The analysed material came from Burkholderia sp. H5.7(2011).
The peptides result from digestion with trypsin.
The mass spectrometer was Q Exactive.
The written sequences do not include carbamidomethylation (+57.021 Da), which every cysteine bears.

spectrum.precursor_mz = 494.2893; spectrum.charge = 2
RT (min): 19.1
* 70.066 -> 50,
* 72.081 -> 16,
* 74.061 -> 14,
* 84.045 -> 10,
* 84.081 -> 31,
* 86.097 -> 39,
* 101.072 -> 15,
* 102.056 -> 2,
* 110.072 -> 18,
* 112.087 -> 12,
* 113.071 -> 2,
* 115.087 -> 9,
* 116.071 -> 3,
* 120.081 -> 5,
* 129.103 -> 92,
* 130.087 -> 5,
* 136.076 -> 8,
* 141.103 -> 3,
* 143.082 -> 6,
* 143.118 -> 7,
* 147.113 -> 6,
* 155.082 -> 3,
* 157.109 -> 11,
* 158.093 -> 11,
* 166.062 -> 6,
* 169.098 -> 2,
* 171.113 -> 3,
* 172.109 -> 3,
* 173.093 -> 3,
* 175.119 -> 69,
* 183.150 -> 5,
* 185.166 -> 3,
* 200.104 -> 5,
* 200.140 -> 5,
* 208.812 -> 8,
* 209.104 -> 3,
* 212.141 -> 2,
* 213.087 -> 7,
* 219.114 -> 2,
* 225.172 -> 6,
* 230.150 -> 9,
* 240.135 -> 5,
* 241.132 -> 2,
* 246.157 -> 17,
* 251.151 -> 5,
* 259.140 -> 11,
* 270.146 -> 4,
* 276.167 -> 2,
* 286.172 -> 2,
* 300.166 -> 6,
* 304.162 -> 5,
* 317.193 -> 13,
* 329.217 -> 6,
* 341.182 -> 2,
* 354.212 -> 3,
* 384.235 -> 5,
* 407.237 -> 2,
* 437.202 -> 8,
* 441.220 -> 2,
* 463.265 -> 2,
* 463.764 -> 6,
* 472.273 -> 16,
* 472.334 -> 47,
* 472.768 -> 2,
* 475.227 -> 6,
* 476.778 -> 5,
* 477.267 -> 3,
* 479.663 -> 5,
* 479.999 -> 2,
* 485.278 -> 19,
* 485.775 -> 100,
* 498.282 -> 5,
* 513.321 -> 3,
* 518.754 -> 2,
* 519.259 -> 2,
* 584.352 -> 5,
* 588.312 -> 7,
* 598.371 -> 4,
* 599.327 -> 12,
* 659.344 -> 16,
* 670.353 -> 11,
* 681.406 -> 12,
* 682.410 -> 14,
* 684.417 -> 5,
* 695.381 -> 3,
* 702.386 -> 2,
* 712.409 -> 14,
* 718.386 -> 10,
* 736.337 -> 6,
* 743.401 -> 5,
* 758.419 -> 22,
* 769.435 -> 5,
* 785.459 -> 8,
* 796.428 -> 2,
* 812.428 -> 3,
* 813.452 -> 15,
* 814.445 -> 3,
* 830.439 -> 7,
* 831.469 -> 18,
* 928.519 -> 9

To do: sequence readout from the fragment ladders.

The precursor at m/z 494.2893, charge 2+, has a neutral mass of 986.564 Da.

The y series is read from the C-terminus and starts from water plus a proton (19.018):
y1 175.119: +156.101 = R
y2 276.167: +101.048 = T
y 718.386: +442.219 = residues not identified by this step
y 831.469: +113.083 = L/I
Gap between the last y ion and the whole peptide (MH+): 156.10 = R

b series, read from the N-terminus, beginning at a proton (1.007):
b 384.235: +383.228 = residues not identified by this step
b 498.282: +114.047 = N
b 599.327: +101.045 = T
b 712.409: +113.082 = L/I
b 813.452: +101.043 = T
(MH+ - H2O) less the final b ion: 156.11 = R

b 384.235 plus y 718.386 differs from the neutral mass plus two protons by 114.04 = N

Calculated mass 986.562 Da; matched peptide RINNTLTR. The steps do not tell L from I, so the letters chosen there are not shown by the ladders.

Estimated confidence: firm, 99%
Peak identities: {"y1 +R": 175.119, "y2 +T": 276.167, "y6": 718.386, "y7 +I": 831.469, "b3 +RIN": 384.235, "b4 +N": 498.282, "b5 +T": 599.327, "b5 2+": 300.166, "b6 +L": 712.409, "b7 +T": 813.452, "b7 2+": 407.237, "y1-H2O": 157.109, "y1-NH3": 158.093, "y2-NH3": 259.140, "y7-NH3": 814.445, "b4-NH3 2+": 241.132, "b6-NH3": 695.381, "b7-NH3": 796.428, "a6": 684.417, "a7": 785.459, "prec-H2O 2+": 485.278, "prec-NH3 2+": 485.775, "immonium T": 74.061, "immonium L/I": 86.097, "immonium R-NH3": 112.087}